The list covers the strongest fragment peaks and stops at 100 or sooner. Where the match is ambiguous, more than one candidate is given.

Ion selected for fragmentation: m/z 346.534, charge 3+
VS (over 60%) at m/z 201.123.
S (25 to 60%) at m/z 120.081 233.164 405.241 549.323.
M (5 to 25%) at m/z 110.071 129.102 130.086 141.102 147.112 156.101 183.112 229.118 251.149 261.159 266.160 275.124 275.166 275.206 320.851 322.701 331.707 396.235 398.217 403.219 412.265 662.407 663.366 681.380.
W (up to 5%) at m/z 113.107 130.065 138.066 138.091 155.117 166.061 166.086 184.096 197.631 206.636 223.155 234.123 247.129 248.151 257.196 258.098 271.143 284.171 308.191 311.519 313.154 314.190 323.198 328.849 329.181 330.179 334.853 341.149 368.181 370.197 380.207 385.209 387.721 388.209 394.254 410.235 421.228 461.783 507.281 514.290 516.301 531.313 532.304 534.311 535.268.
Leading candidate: DLFLHHKK
Assignment confidence: 99%
Modifications: none
Chemical formula: C49H76N14O11
Cleavages seen: 7 of 7
Protein match: Secretagogin (SCGN, O76038)
Species: Homo sapiens
Neutral mass: 1036.580 Da
Order taken from the database: none
Ion assignments: 110.071 = imm. H, 120.081 = imm. F, 129.102 = y1-H2O, 130.086 = y1-NH3, 147.112 = y1, 201.123 = a2, 206.636 = y3++, 223.155 = int(LH-CO), 229.118 = b2, 233.164 = int(LF-CO), 247.129 = int(HH-CO), 251.149 = int(LH), 257.196 = y2-H2O, 261.159 = int(LF), 266.160 = int(HK), 275.124 = int(HH), 275.166 = y4++, 275.206 = y2, 308.191 = y7+++, 331.707 = y5++, 388.209 = int(LHH), 394.254 = y3-H2O, 398.217 = int(FLH), 403.219 = int(HHK), 405.241 = y6++, 412.265 = y3, 461.783 = y7++, 516.301 = int(LHHK), 531.313 = y4-H2O, 549.323 = y4, 662.407 = y5

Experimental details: Origin (species): Homo sapiens. The proteins underwent trypsin digestion. Ions fragmented via HCD.